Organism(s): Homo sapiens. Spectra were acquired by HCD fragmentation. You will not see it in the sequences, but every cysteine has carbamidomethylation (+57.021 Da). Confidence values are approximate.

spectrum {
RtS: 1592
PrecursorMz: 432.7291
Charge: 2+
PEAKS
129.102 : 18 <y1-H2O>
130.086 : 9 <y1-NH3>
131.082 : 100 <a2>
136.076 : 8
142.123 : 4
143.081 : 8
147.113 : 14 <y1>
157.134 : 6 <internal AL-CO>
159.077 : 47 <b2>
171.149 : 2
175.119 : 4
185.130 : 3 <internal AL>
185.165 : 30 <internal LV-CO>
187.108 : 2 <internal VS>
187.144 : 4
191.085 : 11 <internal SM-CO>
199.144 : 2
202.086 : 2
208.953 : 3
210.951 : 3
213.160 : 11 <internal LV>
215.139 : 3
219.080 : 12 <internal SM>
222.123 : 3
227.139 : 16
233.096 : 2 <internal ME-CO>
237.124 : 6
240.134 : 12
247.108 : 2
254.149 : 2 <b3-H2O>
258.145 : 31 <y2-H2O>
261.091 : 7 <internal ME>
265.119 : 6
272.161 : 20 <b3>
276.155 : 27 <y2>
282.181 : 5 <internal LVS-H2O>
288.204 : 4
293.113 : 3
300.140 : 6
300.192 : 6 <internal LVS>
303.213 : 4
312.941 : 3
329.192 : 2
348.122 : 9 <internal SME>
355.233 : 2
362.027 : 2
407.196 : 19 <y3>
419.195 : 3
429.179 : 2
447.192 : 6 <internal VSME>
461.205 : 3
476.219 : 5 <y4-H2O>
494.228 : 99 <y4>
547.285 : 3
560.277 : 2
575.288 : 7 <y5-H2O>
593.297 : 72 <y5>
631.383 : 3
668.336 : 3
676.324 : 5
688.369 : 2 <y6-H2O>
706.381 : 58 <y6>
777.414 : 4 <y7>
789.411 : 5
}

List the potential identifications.
SALVSMEK
Match confidence: 0.99
Competing matches: none

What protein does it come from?
Cation channel sperm-associated protein 4 (CATSPER4, Q7RTX7), residues 448 to 455.

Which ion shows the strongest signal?
The peak at m/z 131.082 comes from a2, that is, the first 2 residues (SA), charge 1+, minus CO.

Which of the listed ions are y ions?
y1, y2, y3, y4, y5, y6 and y7.

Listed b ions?
b2 and b3.